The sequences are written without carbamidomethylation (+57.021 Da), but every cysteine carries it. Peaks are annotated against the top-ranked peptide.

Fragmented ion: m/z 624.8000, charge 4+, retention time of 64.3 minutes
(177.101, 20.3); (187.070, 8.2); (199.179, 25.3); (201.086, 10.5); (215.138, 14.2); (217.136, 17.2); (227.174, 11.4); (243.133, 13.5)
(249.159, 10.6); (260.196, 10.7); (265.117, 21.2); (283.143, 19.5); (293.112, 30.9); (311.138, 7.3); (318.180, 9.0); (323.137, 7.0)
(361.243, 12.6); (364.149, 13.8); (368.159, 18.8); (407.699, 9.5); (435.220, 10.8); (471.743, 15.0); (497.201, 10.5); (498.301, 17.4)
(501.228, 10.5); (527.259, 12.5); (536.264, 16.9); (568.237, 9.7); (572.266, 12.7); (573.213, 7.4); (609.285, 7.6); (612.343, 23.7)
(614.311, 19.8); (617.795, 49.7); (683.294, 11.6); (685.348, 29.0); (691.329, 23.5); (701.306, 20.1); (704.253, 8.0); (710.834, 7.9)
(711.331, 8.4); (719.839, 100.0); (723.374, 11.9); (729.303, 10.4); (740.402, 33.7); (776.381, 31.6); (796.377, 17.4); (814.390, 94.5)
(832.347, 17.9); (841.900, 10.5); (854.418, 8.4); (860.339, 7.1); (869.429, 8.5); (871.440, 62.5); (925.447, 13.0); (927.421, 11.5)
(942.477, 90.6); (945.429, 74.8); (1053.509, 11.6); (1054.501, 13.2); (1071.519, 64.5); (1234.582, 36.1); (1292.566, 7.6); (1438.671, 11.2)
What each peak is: GE internal at 187.070 | EA internal at 201.086 | TI internal at 215.138 | y2 at 260.196 | YE-CO internal at 265.117 | FY-CO internal at 283.143 | YE internal at 293.112 | FY internal at 311.138 | LGF internal at 318.180 | y3 at 361.243 | YEA internal at 364.149 | GFY internal at 368.159 | b8++ at 407.699 | y8++ at 471.743 | GFYE internal at 497.201 | y4 at 498.301 | y9-H2O++ at 527.259 | y9++ at 536.264 | y10-NH3++ at 609.285 | y5 at 612.343 | b6 at 614.311 | y10++ at 617.795 | b7 at 685.348 | y11++ at 691.329 | y12-H2O++ at 710.834 | y12-NH3++ at 711.331 | y12++ at 719.839 | y6-NH3 at 723.374 | y6 at 740.402 | y13++ at 776.381 | b8-H2O at 796.377 | b8 at 814.390 | y14++ at 841.900 | y7-NH3 at 854.418 | y7 at 871.440 | y8-NH3 at 925.447 | b9-H2O at 927.421 | y8 at 942.477 | b9 at 945.429 | y9-H2O at 1053.509 | y9-NH3 at 1054.501 | y9 at 1071.519 | y10 at 1234.582 | y12 at 1438.671
Candidate: IKGEGEAEMLGFYEAMQNHTIK 0.99
Modifications: none
Molecular formula: C109H170N28O35S2
Intensity explained: 82%
Residues whose order the peaks leave open: I1-E6, I21-K22

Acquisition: The proteins were cleaved with trypsin. Instrument: Orbitrap Fusion Lumos; fragmentation: HCD.